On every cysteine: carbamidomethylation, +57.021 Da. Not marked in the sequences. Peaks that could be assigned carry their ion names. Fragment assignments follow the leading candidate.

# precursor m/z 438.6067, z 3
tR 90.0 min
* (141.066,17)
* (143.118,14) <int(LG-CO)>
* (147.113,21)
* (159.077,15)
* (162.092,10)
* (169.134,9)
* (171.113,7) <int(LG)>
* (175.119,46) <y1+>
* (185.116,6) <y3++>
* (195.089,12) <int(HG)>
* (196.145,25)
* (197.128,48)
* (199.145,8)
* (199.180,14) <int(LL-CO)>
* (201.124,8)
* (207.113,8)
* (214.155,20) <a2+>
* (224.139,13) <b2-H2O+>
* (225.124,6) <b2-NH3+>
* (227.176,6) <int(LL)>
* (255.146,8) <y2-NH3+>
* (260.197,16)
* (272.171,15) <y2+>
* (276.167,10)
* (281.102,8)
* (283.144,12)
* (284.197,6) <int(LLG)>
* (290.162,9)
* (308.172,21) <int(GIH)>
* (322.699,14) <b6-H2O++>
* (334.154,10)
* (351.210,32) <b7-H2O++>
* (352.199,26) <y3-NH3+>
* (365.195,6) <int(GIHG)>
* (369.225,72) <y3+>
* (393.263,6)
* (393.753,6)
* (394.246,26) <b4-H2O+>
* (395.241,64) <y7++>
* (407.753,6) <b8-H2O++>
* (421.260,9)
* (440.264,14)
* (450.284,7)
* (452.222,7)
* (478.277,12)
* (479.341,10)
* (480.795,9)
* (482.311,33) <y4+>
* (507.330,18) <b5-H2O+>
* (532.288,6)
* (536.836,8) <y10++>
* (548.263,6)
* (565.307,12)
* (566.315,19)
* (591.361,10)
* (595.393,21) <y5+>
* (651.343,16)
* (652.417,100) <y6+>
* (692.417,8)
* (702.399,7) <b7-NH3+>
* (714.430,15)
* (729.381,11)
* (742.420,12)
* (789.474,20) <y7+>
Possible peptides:
1. QLLGIHGLLPPR | almost certain, 99%
Mods: none | Elemental formula: C61H104N18O14 | Error: +0.3 ppm | Share of listed intensity explained: 60% | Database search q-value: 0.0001 | Organism: Bombyx mori | Precursor neutral mass: 1312.798 Da | Residues the ladder does not order: Q1-L2, L3-I5

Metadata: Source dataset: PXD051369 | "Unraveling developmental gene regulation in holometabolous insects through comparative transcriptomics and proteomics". Species: Bombyx mori. The sample: material: whole animal; time: egg, freshly laid (white); stage: egg. For digestion, trypsin was used. Data were collected with HCD fragmentation on Orbitrap Exploris 480.